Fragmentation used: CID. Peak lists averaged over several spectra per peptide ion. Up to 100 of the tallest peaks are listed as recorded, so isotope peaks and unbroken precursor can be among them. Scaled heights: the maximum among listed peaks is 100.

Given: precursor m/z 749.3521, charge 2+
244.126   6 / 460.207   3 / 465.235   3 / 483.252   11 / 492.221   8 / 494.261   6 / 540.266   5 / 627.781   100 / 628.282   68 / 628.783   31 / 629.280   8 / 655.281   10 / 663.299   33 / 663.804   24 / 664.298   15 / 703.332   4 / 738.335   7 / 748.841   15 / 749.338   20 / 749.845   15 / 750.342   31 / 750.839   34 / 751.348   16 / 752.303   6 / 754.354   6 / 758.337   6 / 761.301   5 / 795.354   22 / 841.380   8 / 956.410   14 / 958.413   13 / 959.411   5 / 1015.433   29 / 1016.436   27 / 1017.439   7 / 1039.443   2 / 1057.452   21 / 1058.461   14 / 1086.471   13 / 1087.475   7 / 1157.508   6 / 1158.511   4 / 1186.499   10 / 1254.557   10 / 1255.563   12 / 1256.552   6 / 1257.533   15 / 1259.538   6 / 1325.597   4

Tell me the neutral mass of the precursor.
It comes to 1496.690 Da, via (m/z − 1.00728) × 2.

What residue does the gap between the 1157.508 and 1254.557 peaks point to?
Gap of 97.049 observed, consistent with residue mass 97.053 for proline (P).

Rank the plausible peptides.
TAAPAAGYGEDGVYR [confident, 99%]

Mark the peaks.
244.126 = b3; 460.207 = int. PAAGY; 465.235 = b6-H2O; 483.252 = b6; 494.261 = y4; 540.266 = b7; 627.781 = y12²⁺; 628.282 = y12²⁺ isotope; 628.783 = y12²⁺ 2nd isotope; 629.280 = y12²⁺ 3rd isotope; 663.299 = y13²⁺; 663.804 = y13²⁺ isotope; 664.298 = y13²⁺ 2nd isotope; 703.332 = b8; 738.335 = y6; 749.338 = parent²⁺; 749.845 = parent²⁺ isotope; 795.354 = y7; 958.413 = y8; 959.411 = y8 isotope; 1015.433 = y9; 1016.436 = y9 isotope; 1017.439 = y9 2nd isotope; 1086.471 = y10; 1087.475 = y10 isotope; 1157.508 = y11; 1158.511 = y11 isotope; 1254.557 = y12; 1255.563 = y12 isotope; 1256.552 = y12 2nd isotope; 1325.597 = y13

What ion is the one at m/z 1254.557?
The m/z 1254.557 peak is y12, meaning the last 12 residues (PAAGYGEDGVYR), charge 1+.

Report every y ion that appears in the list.
y4, y6, y7, y8, y9, y10, y11, y12 and y13.

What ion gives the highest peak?
m/z 627.781 is due to y12²⁺, that is, the last 12 residues (PAAGYGEDGVYR), charge 2+.